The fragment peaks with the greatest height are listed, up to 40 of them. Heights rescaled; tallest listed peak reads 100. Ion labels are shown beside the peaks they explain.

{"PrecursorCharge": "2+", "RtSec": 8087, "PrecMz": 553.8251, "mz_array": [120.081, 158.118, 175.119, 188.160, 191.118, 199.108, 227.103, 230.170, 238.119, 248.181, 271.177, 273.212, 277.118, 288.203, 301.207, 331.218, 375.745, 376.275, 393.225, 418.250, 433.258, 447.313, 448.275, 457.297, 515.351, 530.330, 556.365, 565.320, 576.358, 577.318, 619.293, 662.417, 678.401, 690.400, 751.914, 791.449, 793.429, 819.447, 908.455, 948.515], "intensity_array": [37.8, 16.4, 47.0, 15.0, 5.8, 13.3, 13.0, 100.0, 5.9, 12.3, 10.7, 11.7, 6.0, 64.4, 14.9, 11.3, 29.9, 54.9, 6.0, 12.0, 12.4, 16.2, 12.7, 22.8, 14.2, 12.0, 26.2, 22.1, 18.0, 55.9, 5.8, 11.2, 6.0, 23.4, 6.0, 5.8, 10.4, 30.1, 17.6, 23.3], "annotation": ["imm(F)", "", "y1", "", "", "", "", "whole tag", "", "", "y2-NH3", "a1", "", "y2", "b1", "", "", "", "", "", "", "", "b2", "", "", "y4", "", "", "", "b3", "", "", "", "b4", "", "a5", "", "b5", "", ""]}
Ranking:
- [TMT6plex]-AFEIELR: 0.50
- [TMT6plex]-AFELELR: 0.50
Neutral mass: 1105.636 Da

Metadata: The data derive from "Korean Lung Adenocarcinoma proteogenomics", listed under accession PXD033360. Sample origin: Homo sapiens. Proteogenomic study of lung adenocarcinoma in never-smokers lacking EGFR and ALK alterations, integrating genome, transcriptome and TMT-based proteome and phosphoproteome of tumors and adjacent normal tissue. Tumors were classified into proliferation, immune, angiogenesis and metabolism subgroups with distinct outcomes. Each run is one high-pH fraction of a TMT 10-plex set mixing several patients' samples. Sample details: material: lung tissue; clinical group: never-smoker lung adenocarcinoma without EGFR or ALK alteration; extract: tryptic peptides, high-pH reversed-phase fraction, global proteome; fraction: 12. Protease for the digest: trypsin. Setup: Q Exactive, HCD.